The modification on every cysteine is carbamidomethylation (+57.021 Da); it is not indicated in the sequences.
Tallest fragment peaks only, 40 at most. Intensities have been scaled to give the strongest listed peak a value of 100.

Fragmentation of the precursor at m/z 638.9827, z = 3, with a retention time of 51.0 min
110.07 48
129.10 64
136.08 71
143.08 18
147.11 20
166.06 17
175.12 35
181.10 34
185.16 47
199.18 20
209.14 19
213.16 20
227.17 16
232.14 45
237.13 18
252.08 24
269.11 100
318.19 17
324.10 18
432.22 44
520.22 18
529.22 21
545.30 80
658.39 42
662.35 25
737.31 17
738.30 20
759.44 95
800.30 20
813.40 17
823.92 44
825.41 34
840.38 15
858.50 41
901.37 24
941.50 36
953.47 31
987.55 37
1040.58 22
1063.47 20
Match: MHSNSQDKEVTILAEGR
Estimated probability: 0.99
Competing matches: -
Formula: C78H131N25O29S | Share of listed intensity explained: 55% | Cleavages seen: 11 of 16 | Protein: Centrosome-associated protein ALMS1 (ALMS1, Q8TCU4) | Residues: 2776-2792 | Species: Homo sapiens
Assigned peaks: 110.07 H immonium; 175.12 y1; 181.10 y3^2+; 199.18 int IL-28; 227.17 int IL; 232.14 y2; 269.11 b2; 432.22 y4; 520.22 b9-18^2+; 529.22 b9^2+; 545.30 y5; 658.39 y6; 759.44 y7; 800.30 b7; 823.92 y15^2+; 858.50 y8; 987.55 y9

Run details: Origin (species): Homo sapiens. Sample details: material: ejaculated spermatozoa. The proteins underwent trypsin digestion. The technique used to fragment the peptides was HCD.